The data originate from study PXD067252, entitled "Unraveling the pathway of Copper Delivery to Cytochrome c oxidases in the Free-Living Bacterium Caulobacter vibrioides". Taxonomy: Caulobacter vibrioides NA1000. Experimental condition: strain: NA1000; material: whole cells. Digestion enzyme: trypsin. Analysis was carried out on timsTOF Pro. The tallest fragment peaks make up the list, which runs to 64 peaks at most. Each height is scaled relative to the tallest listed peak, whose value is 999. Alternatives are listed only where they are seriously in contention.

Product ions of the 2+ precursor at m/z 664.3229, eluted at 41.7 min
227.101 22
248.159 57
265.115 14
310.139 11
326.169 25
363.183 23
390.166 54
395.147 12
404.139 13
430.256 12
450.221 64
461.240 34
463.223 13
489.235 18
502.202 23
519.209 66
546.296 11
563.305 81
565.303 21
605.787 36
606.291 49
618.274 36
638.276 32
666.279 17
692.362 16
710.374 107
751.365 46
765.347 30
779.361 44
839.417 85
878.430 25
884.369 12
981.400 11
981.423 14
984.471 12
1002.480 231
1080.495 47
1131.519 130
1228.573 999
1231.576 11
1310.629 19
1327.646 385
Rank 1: VPEYEFLSDTK, 99%
Formula: C61H90N12O21
Intensity explained: 91%
Cleavages seen: 9 of 10
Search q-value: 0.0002
Protein: Ubiquinol-cytochrome c reductase iron-sulfur subunit (CCNA_00505, A0A0H3C5K1)
Protein's organism: Caulobacter vibrioides
Measured neutral mass: 1326.631 Da
Peptide ends: one end was not made by the enzyme
Order not shown by the fragments: T10-K11
Peak assignments:
* 248.159 = y2 +TK
* 363.183 = y3 +D
* 450.221 = y4 +S
* 563.305 = y5 +L
* 710.374 = y6 +F
* 839.417 = y7 +E
* 1002.480 = y8 +Y
* 1131.519 = y9 +E
* 1228.573 = y10 +P
* 326.169 = b3 +VPE
* 489.235 = b4 +Y
* 618.274 = b5 +E
* 765.347 = b6 +F
* 878.430 = b7 +L
* 1080.495 = b9 +SD
* 692.362 = y6-18
* 984.471 = y8-18
* 605.787 = y10-18^2
* 461.240 = a4
* 1327.646 = precursor
* 227.101 = internal PE
* 390.166 = internal PEY
* 519.209 = internal PEYE
* 666.279 = internal PEYEF
* 779.361 = internal PEYEFL
* 606.291 = y10-18^2+i